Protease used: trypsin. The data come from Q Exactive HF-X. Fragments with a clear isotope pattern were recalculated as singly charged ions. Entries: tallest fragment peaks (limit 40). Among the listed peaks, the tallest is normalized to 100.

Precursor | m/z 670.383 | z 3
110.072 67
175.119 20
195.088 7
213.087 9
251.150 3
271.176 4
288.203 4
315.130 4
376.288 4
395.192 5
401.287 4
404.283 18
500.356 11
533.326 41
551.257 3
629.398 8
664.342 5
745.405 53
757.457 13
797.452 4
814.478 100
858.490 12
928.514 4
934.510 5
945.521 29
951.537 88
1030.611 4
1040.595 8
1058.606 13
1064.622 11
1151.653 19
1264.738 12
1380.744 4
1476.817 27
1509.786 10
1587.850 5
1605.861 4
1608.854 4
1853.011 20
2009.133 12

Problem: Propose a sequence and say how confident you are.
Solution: (+304.21)-VEPDLSLHGQEVIIR, almost certain, 99%

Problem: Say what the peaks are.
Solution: y1 at 175.119, y2 at 288.203, y3 at 401.287, y4 at 500.356, y5 at 629.398, y6 at 757.457, y7 at 814.478, y8 at 951.537, y9 at 1064.622, y10 at 1151.653, y11 at 1264.738, y13 at 1476.817, y14 at 1605.861, b1 at 404.283, b2 at 533.326, b4 at 745.405, b5 at 858.490, b6 at 945.521, b7 at 1058.606, b10 at 1380.744, b11 at 1509.786, b12 at 1608.854, y2-NH3 at 271.176, y7-NH3 at 797.452, y8-NH3 at 934.510, y14-H2O at 1587.850, b7-H2O at 1040.595, a1 at 376.288, a7 at 1030.611, parent at 2009.133, HG internal at 195.088, PD internal at 213.087, LH internal at 251.150, GQE internal at 315.130, imm(H) at 110.072

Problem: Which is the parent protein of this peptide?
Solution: Myoglobin (MB, A0A9F2N9H4), residues 18 to 32.